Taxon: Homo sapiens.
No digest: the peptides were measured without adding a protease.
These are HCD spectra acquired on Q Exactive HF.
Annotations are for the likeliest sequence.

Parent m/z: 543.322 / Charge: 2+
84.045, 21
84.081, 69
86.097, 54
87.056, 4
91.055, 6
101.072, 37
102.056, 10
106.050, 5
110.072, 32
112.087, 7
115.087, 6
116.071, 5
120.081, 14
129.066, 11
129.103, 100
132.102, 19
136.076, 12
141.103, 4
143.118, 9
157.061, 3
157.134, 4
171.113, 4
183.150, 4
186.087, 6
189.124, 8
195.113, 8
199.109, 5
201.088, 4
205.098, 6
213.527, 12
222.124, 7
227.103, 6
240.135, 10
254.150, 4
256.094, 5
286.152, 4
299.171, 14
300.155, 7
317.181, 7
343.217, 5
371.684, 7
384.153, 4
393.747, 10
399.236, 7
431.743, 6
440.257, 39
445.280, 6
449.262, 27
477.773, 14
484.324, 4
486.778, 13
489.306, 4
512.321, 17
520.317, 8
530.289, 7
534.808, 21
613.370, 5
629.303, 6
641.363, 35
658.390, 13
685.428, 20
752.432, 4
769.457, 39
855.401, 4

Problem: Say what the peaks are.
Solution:
mz,ion
84.045,Imm-E-H2O
84.081,Imm-K-NH3
86.097,Imm-L/I
101.072,Imm-Q
102.056,Imm-E
112.087,Imm-R-NH3
132.102,y1
171.113,y2-H2O
189.124,y2
286.152,b2
299.171,y3-H2O
300.155,y3-NH3
317.181,y3
399.236,b3
440.257,b7-H2O^2+
445.280,y4
449.262,b7^2+
477.773,b8^2+
484.324,a4
512.321,b4
534.808,precursor-NH3^2+
613.370,a5
641.363,b5
752.432,b6-NH3
769.457,b6

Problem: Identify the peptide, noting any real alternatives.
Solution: RELLEKQGI 99%